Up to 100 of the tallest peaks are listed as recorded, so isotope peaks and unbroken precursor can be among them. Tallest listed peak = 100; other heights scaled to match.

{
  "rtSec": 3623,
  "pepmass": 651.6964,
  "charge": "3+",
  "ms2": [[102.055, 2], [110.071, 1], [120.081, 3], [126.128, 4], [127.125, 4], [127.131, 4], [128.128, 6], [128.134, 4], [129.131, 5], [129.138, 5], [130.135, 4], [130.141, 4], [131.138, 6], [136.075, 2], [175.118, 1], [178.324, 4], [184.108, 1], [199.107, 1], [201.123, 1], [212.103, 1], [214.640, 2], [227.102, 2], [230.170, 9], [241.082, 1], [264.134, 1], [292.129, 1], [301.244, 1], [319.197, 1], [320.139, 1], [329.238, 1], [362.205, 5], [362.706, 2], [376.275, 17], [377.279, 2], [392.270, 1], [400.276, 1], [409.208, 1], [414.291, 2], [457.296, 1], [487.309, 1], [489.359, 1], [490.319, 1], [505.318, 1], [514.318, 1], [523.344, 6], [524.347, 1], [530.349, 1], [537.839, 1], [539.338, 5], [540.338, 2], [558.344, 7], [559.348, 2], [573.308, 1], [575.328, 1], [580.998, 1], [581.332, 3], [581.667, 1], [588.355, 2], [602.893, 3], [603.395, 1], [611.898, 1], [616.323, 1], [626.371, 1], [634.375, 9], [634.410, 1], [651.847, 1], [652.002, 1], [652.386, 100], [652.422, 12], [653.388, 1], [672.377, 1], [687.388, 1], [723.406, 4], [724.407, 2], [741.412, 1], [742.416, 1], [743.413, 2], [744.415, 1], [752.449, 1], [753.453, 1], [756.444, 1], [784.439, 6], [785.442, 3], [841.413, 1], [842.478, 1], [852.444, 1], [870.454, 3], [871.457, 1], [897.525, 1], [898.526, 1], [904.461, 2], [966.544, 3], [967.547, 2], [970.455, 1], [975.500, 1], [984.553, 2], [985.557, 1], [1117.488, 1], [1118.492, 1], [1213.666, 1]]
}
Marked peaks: 376.275 = y1 +K(tmt), 539.338 = y2 +Y, 741.412 = y3 +W(ox), 870.454 = y4 +E, 329.238 = b1 +(tmt)-V, 400.276 = b2 +A, 457.296 = b3 +G, 558.344 = b4 +T, 784.439 = b6 +PE, 897.525 = b7 +L, 984.553 = b8 +S, 723.406 = y3-H2O, 852.444 = y4-H2O, 966.544 = b8-H2O, 301.244 = a1, 530.349 = a4, 756.444 = a6, 102.055 = immonium E, 136.075 = immonium Y, 230.170 = tag ion, 126.128 = reporter ion, 127.125 = reporter ion, 127.131 = reporter ion, 128.128 = reporter ion, 128.134 = reporter ion, 129.131 = reporter ion, 129.138 = reporter ion, 130.135 = reporter ion, 130.141 = reporter ion, 131.138 = reporter ion, 377.279 = y1 M+1, 540.338 = y2 M+1, 559.348 = b4 M+1, 724.407 = y3-H2O M+1, 742.416 = y3 M+1, 785.442 = b6 M+1, 871.457 = y4 M+1, 898.526 = b7 M+1, 967.547 = b8-H2O M+1, 985.557 = b8 M+1
Best match: (tmt)-VAGTPELSVEW(ox)YK(tmt) (prob. 0.90)
Modified residues: a TMT 6/10/11-plex tag on the N-terminus, oxidation on W11 and a TMT 6/10/11-plex tag on K13; Chemical formula: C85[13C]8H143N17[15N]2O26; Calculated mass: 1952.0661 Da; Error: +0.7 ppm; Explained intensity: 39%; Bond coverage: 11 of 12; Measured neutral mass: 1952.067 Da; Residues the ladder does not order: P5-E6

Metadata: The sample was sourced from Mus musculus. Experimental condition: strain: C57BL/6J; material: quadriceps muscle; extract: TiO2 phosphopeptide enrichment (acetyl-lysine flow-through); sex: female; mixed groups: young, aged, aged + Corylin, pooled reference. Protein digestion was performed with trypsin. Instrument: Orbitrap Fusion Lumos.